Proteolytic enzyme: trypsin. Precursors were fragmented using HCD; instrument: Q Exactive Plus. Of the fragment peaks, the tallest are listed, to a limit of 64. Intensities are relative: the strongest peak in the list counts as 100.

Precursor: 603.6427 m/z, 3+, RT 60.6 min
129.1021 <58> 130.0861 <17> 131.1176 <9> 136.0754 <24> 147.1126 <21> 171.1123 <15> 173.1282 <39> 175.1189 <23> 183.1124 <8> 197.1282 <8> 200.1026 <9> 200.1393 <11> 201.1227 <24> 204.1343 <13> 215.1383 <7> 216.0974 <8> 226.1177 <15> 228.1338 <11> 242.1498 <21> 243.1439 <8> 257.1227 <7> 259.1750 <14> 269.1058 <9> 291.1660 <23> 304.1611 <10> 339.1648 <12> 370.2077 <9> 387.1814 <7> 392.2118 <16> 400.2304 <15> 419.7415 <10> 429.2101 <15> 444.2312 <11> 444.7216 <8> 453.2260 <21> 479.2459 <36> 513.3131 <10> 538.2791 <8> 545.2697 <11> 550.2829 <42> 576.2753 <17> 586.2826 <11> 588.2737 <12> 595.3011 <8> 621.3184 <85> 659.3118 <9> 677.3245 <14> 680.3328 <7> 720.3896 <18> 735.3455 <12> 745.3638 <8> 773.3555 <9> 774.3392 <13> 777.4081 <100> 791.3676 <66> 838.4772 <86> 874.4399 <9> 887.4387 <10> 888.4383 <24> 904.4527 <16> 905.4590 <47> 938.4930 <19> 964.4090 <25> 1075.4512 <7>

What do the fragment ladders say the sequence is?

The precursor's neutral mass is 1807.906 Da, given m/z 603.6427 and charge 3+.

The y ions, taken from the C-terminus, build up from water plus a proton (19.018):
y1 147.1126: +128.0948 = K
y2 204.1343: +57.0217 = G
y3 291.1660: +87.0317 = S
y4 392.2118: +101.0458 = T
y5 479.2459: +87.0341 = S
y6 550.2829: +71.0370 = A
y7 621.3184: +71.0355 = A
y8 720.3896: +99.0712 = V
y9 777.4081: +57.0185 = G
y10 905.4590: +128.0509 = Q
MH+ exceeds the last y ion by 903.45, corresponding to a stretch of undetermined residues

Beginning at a proton (1.007), read the b ions from the N-terminus:
b2 243.1439: +242.1366 = perhaps E + L/I, or K + N (order unknown)
b? 429.2101: +186.0662 = perhaps W, or A + D, or E + G (order unknown)
b? 576.2753: +147.0652 = F
b? 677.3245: +101.0492 = T
b? 791.3676: +114.0431 = N
b? 904.4527: +113.0851 = L/I

These singly charged ions give only part of the sequence: [242.1366][186.0662]FTNLQGVAASTSGK. Mass does not tell L from I, so L stands for either.

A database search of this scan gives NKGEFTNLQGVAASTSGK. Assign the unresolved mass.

The gap of 242.1366 is NK, calculated 242.138.
The gap of 186.0662 is GE, calculated 186.064.
Peptide mass: 1807.906 Da (calculated).

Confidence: confident, 99%
Marked peaks:
- y9, 777.41
- y7, 621.32
- b7, 791.37
- y1-H2O, 129.10
- y10, 905.46
- y6, 550.28
- y5, 479.25
- y10-NH3, 888.44
- y3, 291.17
- LQ internal, 242.15
- y1, 147.11
- y8, 720.39
- y1-NH3, 130.09
- b5, 576.28
- y4, 392.21
- b8, 904.45
- b4, 429.21
- b2-NH3, 226.12
- VA internal, 171.11
- b6, 677.32
- b7-NH3, 774.34
- y2, 204.13
- b6++, 339.16
- y10-H2O++, 444.23
- b10++, 545.27
- NL internal, 228.13
- NL-CO internal, 200.14
- b7-H2O, 773.36
- b6-H2O, 659.31
- TN internal, 216.10
- b2, 243.14
- y10-NH3++, 444.72
- b7-H2O++, 387.18